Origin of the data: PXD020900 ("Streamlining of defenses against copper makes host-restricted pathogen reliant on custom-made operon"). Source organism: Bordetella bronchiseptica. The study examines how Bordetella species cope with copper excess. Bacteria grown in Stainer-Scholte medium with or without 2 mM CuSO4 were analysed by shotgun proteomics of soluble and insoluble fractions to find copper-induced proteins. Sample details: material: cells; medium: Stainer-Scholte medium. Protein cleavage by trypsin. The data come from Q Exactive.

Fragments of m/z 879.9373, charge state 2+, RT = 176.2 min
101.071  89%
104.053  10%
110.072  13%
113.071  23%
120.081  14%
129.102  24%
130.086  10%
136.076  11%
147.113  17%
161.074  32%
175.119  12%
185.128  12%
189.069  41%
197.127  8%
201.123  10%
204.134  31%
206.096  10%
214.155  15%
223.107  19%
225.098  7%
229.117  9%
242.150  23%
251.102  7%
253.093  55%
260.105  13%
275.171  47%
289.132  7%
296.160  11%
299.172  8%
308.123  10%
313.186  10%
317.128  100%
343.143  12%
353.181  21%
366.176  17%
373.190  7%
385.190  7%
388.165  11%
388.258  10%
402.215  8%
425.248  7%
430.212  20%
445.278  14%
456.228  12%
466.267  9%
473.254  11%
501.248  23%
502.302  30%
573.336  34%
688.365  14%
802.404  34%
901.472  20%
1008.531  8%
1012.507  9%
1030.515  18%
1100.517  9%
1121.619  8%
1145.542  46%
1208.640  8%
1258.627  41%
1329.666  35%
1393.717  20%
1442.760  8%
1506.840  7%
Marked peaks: y1 +K at 147.113; y2 +G at 204.134; y3 +A at 275.171; y4 +I at 388.258; y5 +G at 445.278; y6 +G at 502.302; y7 +A at 573.336; y8 +D at 688.365; y9 +N at 802.404; y10 +V at 901.472; y11 +E at 1030.515; y12 +D at 1145.542; y13 +L at 1258.627; y14 +A at 1329.666; y15 +L at 1442.760; b2 +GM at 189.069; b3 +Q at 317.128; b4 +L at 430.212; b5 +A at 501.248; y1-H2O at 129.102; y1-NH3 at 130.086; y11-H2O at 1012.507; a2 at 161.074; a3 at 289.132; a4 at 402.215; a5 at 473.254; internal LA at 185.128; internal LD-CO at 201.123; internal QL-CO at 214.155; internal LD at 229.117; internal QL at 242.150; internal MQ at 260.105; internal AGGI at 299.172; internal QLA at 313.186; internal MQL at 373.190; imm(Q) at 101.071; imm(M) at 104.053
Assignment: GMQLALDEVNDAGGIAGK [0.99]
PTMs: none | Formula: C73H123N21O27S | Monoisotopic mass: 1757.8618 Da | Precursor mass error: -1.0 ppm | Bond coverage: 16 of 17 | Order taken from the database: G1-M2
Another precursor seems to contribute: DHLGQTVTLYGWVNR (2+, m/z 879.95): y1 at 175.119; b2 at 253.093; b3 at 366.176; y8 at 1008.531; y10 at 1208.640; y12 at 1393.717